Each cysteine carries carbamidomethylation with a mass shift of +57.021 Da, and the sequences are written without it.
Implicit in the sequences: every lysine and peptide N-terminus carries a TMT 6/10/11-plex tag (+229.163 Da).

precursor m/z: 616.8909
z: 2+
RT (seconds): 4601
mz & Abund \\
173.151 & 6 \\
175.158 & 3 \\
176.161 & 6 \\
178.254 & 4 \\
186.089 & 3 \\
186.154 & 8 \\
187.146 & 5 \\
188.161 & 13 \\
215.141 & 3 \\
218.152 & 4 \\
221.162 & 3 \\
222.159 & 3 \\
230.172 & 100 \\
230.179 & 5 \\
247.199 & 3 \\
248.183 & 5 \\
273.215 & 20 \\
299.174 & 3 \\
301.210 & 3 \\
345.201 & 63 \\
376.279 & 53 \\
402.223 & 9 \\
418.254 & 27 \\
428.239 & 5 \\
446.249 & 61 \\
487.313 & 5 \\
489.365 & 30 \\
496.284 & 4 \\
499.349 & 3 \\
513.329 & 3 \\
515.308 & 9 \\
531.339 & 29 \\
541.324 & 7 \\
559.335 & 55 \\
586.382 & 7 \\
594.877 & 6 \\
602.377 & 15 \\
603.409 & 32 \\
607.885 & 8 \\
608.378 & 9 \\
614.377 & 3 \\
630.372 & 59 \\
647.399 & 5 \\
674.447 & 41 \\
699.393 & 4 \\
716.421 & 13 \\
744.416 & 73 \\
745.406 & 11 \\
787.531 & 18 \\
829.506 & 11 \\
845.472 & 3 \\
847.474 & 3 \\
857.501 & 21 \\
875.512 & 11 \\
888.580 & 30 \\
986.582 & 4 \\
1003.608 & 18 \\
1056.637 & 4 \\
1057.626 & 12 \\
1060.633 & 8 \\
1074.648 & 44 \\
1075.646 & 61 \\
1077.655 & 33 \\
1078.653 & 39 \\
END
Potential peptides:
1. DTLANLK (prob. 0.99)
Elemental formula: C49[13C]8H99N11[15N]2O16
Calculated monoisotopic mass: 1231.7542 Da
Share of listed intensity explained: 67%
Backbone bonds with an ion: 6 of 6
Protein: Rubrerythrin (Dhaf_0382, B8G1S6)
Residues: 86-92
Organism: Desulfitobacterium hafniense
Precursor neutral mass: 1231.767 Da
Explained peaks: y1 at 376.279, y2 at 489.365, y3 at 603.409, y4 at 674.447, y5 at 787.531, y6 at 888.580, b1 at 345.201, b2 at 446.249, b3 at 559.335, b4 at 630.372, b5 at 744.416, b6 at 857.501, y3-NH3 at 586.382, b2-H2O at 428.239, b3-H2O at 541.324, a2 at 418.254, a3 at 531.339, a4 at 602.377, a5 at 716.421, a6 at 829.506, precursor-H2O++ at 607.885, precursor-NH3++ at 608.378, internal AN at 186.089, internal TL-CO at 187.146, internal TL at 215.141, internal LAN at 299.174, whole tag at 230.172

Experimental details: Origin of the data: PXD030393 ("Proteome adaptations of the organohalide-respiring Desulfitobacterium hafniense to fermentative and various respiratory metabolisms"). Sample: Desulfitobacterium hafniense DCB-2. Recorded for this sample: strain: DCB-2; material: cells; extract: OFF-Gel peptide fraction; fraction: 07. enzyme=trypsin. Run on Orbitrap Fusion Lumos, fragmented with HCD.